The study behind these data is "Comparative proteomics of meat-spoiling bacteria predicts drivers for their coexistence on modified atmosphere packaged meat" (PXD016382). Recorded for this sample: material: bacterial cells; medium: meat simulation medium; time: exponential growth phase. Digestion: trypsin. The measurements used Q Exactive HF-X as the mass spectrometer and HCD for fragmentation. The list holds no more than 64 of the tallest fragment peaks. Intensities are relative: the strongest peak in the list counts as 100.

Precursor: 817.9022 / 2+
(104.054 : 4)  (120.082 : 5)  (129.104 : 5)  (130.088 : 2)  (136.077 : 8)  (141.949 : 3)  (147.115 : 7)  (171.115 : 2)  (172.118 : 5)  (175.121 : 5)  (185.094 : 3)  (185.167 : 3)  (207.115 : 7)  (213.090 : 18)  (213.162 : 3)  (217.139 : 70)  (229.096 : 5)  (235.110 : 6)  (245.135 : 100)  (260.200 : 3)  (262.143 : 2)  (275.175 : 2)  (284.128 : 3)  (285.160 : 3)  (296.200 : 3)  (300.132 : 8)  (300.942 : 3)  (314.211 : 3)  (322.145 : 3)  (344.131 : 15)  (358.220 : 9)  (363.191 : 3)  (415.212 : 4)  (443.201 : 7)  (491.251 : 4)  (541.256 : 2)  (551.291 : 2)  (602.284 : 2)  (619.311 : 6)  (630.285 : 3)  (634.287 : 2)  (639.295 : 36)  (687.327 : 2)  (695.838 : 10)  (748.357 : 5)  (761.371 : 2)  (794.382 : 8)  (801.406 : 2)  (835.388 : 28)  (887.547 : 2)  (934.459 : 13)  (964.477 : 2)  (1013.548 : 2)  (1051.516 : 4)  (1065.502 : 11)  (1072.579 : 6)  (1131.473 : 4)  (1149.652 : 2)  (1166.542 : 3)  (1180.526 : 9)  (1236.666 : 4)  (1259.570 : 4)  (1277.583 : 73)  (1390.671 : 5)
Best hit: MIIPDMVSEQQTDK [confident]
Modifications: none | Elemental formula: C68H115N17O25S2 | Order not fixed by the main ion series: M1-I2
Matched peaks: imm. M = 104.054, y1-H2O = 129.104, y1-NH3 = 130.088, y1 = 147.115, internal-PD-CO = 185.094, internal-PD = 213.090, a2 = 217.139, b2 = 245.135, y2 = 262.143, internal-PDM = 344.131, b3 = 358.220, y3 = 363.191, internal-PDMV = 443.201, y4 = 491.251, y5-NH3 = 602.284, y5 = 619.311, y11-H2O++ = 630.285, y11++ = 639.295, y12-NH3++ = 687.327, y12++ = 695.838, y6 = 748.357, y7 = 835.388, y8 = 934.459, y9 = 1065.502, y10 = 1180.526, y11-H2O = 1259.570, y11 = 1277.583, y12 = 1390.671